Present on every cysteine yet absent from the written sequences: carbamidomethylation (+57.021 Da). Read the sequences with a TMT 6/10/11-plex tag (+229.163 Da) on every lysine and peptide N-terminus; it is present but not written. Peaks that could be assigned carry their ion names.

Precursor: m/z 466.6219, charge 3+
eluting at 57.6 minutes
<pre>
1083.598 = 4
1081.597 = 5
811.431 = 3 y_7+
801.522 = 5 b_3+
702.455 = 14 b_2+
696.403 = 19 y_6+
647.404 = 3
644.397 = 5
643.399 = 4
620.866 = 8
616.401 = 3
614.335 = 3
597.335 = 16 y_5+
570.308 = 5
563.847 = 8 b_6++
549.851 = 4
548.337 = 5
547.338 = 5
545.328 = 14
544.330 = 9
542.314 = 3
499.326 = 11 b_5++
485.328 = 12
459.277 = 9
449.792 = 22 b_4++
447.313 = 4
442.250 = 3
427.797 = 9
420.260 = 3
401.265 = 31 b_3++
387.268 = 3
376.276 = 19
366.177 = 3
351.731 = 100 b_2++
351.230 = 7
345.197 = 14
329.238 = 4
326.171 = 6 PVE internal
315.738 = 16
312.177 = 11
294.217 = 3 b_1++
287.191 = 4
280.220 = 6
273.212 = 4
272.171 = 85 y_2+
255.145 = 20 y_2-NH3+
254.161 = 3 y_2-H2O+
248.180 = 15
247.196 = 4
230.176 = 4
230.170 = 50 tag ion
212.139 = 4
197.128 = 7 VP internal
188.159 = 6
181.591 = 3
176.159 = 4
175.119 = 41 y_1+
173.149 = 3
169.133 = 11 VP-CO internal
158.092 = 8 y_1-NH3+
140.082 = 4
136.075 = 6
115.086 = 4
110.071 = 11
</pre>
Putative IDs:
#1 KDVPVEPR - confident, 99%
Modifications: only the fixed ones; Error: -0.4 ppm; Share of listed intensity explained: 63%; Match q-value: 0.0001; Observed mass: 1396.844 Da; Order not fixed by the main ion series: none

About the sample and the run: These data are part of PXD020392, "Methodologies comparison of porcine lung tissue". The specimen is from Sus scrofa domesticus. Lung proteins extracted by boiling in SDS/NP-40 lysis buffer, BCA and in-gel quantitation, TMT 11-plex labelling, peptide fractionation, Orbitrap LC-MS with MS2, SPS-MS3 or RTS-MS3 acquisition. Conditions of this sample: material: lung tissue; tmt mix: control and hydrogen sulfide inhalation lung samples; fraction: fraction 4. Peptides were produced with trypsin as the protease. Fragmentation was carried out by HCD, with Orbitrap Fusion Lumos as the instrument.